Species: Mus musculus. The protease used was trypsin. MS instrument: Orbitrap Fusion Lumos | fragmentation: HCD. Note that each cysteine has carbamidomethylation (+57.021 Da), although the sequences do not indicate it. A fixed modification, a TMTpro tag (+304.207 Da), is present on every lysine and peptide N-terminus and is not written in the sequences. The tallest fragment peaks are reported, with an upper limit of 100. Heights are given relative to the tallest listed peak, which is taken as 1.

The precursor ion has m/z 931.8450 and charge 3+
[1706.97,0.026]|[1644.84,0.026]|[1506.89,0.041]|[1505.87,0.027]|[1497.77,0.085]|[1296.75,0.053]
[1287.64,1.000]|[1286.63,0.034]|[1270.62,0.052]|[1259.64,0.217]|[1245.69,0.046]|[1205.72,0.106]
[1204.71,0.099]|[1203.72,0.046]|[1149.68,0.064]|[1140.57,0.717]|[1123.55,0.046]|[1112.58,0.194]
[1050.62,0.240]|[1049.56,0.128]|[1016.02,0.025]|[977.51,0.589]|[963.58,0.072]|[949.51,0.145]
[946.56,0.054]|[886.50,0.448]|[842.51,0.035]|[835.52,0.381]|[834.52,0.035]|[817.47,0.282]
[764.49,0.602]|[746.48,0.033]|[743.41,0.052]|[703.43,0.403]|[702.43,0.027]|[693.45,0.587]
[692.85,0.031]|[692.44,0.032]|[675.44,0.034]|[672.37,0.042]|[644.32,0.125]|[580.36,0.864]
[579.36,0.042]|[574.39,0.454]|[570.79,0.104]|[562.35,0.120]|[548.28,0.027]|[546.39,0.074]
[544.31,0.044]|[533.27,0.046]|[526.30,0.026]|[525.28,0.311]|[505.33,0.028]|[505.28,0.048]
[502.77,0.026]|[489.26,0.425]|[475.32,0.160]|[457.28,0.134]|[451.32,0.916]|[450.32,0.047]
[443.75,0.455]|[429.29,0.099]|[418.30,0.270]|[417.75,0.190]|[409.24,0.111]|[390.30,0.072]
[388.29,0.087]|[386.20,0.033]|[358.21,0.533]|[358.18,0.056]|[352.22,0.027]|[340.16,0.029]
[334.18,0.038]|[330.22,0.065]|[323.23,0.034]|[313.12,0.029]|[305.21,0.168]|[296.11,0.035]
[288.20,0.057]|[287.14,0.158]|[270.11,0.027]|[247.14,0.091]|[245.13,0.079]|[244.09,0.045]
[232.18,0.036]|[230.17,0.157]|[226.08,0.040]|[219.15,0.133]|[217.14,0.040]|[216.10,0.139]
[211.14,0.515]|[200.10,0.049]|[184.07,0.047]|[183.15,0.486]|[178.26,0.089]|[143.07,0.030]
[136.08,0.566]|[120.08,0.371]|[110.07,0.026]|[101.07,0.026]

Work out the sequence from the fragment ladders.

A precursor at m/z 931.8450 with charge 3+ means a neutral mass of 2792.513 Da.

y ladder as read from the C-terminus, with water plus a proton (19.018) as the base:
y1 451.32: +432.30 = K(+304.21)
y2 580.36: +129.04 = E
y3 693.45: +113.09 = L/I
y4 764.49: +71.04 = A
y5 835.52: +71.03 = A
y6 963.58: +128.06 = Q
y7 1050.62: +87.04 = S
y8 1149.68: +99.06 = V
y9 1296.75: +147.07 = F
y11 1506.89: +210.14 = a mass that would fit L/I + P
Interval from the last y ion to the full peptide (MH+): 1286.63 = an unread stretch

The b series is read from the N-terminus and starts from a proton (1.007):
b1 418.30: +417.29 = L/I with the terminal +304.21
b2 475.32: +57.02 = G
b3 574.39: +99.07 = V
b4 703.43: +129.04 = E
b5 817.47: +114.04 = N
b6 977.51: +160.04 = C(+57.02)
b7 1140.57: +163.06 = Y
b8 1287.64: +147.07 = F
b10 1497.77: +210.13 = a mass that would fit L/I + P
b11 1644.84: +147.07 = F

Partial sequence: LGVENCYF[gap 210.13]FVSQAALEK. L stands for leucine or isoleucine, which have the same mass.

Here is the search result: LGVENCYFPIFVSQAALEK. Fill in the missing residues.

210.13: PI, 210.137 by calculation
Total: 2792.507 Da calculated, 2792.513 Da from the precursor.

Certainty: near certain, 99%
Identified fragments:
imm(Q) 101.07
imm(F) 120.08
imm(Y) 136.08
internal-PI-CO 183.15
internal-QA 200.10
internal-PI 211.14
internal-SQ 216.10
internal-FV-CO 219.15
internal-EN-H2O 226.08
internal-EN 244.09
internal-FP 245.13
internal-FV 247.14
internal-SQA 287.14
intact tag 305.21
internal-FVS 334.18
internal-SQAA 358.18
internal-FPI 358.21
internal-VSQA 386.20
a1 390.30
b1 418.30
y1 451.32
internal-PIFV 457.28
b2 475.32
internal-FPIF 505.28
internal-PIFVS 544.31
a3 546.39
y2-H2O 562.35
b3 574.39
y2 580.36
internal-PIFVSQ 672.37
y3-H2O 675.44
y3 693.45
b4 703.43
y4-H2O 746.48
y4 764.49
b5 817.47
y5 835.52
y6-NH3 946.56
a6 949.51
y6 963.58
b6 977.51
y7 1050.62
a7 1112.58
b7-NH3 1123.55
b7 1140.57
y8 1149.68
a8 1259.64
b8-NH3 1270.62
b8 1287.64
y9 1296.75
b10 1497.77
y11 1506.89
b11 1644.84